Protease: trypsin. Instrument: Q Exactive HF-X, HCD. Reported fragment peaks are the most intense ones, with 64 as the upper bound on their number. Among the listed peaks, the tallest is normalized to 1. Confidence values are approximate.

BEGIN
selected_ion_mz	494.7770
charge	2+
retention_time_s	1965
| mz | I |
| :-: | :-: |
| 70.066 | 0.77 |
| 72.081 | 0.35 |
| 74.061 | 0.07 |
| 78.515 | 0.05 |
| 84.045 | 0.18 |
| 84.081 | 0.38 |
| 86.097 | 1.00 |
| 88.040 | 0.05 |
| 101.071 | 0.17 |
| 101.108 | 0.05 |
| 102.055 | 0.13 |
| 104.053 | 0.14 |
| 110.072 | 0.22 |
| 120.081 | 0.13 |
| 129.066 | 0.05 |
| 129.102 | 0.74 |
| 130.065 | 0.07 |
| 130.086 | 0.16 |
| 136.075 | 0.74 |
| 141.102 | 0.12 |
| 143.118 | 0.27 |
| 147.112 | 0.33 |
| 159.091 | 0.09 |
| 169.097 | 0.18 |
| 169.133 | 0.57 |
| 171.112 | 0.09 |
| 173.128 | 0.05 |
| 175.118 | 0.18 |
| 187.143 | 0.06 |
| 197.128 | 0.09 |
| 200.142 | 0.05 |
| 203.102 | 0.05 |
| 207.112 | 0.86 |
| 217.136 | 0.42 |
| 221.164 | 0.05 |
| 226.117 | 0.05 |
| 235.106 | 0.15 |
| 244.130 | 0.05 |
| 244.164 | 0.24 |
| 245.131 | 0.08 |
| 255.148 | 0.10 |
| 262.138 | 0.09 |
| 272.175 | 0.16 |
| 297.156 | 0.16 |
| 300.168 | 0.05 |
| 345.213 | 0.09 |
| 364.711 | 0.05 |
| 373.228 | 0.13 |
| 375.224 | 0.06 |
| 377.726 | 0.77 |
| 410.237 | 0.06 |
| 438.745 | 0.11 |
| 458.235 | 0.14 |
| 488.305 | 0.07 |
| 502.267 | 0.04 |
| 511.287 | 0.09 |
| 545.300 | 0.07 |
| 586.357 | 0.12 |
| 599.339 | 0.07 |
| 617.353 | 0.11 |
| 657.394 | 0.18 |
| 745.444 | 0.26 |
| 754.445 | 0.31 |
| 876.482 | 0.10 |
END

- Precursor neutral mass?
  987.539 Da, found by subtracting 1.00728 from the m/z and multiplying the difference by 2.

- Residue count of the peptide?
  It has 9 residues.

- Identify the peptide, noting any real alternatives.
  AYPAQITPK 99%

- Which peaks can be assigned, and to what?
  - imm. L/I, 86.097
- a2, 207.112
- imm. P, 70.066
- y7^2, 377.726
- y1-H2O, 129.102
- imm. Y, 136.075
- imm. K-NH3, 84.081
- y1, 147.112
- y7, 754.445
- y2, 244.164
- internal PA, 169.097
- imm. Q-NH3, 84.045
- y6, 657.394
- imm. Q, 101.071
- internal PAQ, 297.156
- y1-NH3, 130.086
- b2, 235.106
- internal PA-CO, 141.102
- y5, 586.357
- internal PAQIT, 511.287
- y3, 345.213
- imm. T, 74.061
- internal PAQI, 410.237
- imm. K, 101.108
Further peaks fit a co-eluting peptide: LMKEILDK/2 at m/z 495.29, with b2 245.131, y2 262.138, b3 373.228, y3 375.224, y4 488.305, b4 502.267, y5 617.353, y6 745.444, y7 876.482